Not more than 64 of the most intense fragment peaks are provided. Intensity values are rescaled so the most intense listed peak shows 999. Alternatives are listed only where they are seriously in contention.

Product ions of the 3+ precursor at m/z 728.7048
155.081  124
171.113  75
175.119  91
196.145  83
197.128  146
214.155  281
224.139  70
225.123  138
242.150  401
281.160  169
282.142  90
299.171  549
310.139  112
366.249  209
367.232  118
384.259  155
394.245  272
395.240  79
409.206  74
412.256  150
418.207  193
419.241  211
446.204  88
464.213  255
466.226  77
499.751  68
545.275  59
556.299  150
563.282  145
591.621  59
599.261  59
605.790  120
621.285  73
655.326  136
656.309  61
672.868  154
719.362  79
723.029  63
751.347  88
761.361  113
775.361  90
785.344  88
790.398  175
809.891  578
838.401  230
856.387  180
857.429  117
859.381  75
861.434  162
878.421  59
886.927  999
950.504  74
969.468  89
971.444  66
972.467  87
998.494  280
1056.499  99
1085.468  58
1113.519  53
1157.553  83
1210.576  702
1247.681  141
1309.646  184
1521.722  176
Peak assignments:
| m/z | ion |
|---|---|
| 175.119 | y1 |
| 419.241 | y3 |
| 556.299 | y4 |
| 719.362 | y5 |
| 790.398 | y6 |
| 861.434 | y7 |
| 998.494 | y8 |
| 499.751 | y8^2 |
| 1113.519 | y9 |
| 1210.576 | y10 |
| 605.790 | y10^2 |
| 1309.646 | y11 |
| 655.326 | y11^2 |
| 1521.722 | y13 |
| 761.361 | y13^2 |
| 809.891 | y14^2 |
| 838.401 | y15^2 |
| 886.927 | y16^2 |
| 242.150 | b2 |
| 299.171 | b3 |
| 412.256 | b4 |
| 878.421 | y16-17^2 |
| 224.139 | b2-18 |
| 225.123 | b2-17 |
| 281.160 | b3-18 |
| 282.142 | b3-17 |
| 394.245 | b4-18 |
| 214.155 | a2 |
| 384.259 | a4 |
| 723.029 | precursor-17^3 |
| 155.081 | internal PG |
| 171.113 | internal LG |
| 197.128 | internal VP |
| 310.139 | internal PPD |
| 409.206 | internal PPDV |
| 464.213 | internal PGPPD |
| 563.282 | internal PGPPDV |
| 621.285 | internal PPDVPD |
Match: QLGLPGPPDVPDHAAYHPFR - confident
Modifications: none
Formula: C101H146N28O27
Organism: Homo sapiens
Residues whose order the peaks leave open: Q1-L2, P8-D9, P18-F19
Further peaks fit a co-eluting peptide: KC[+57.0215]YFPYLENGYNQNYGR (3+), giving b4 599.261, y6 751.347, b6 859.381, b7 972.467, y9 1085.468

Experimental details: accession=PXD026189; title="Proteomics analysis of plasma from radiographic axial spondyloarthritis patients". Derived from Homo sapiens. Experimental condition: material: depleted plasma; time: baseline; treatment: none (pre-treatment); clinical group: axial spondyloarthritis, non-responder. Cleaved with trypsin. Measured on Q Exactive HF.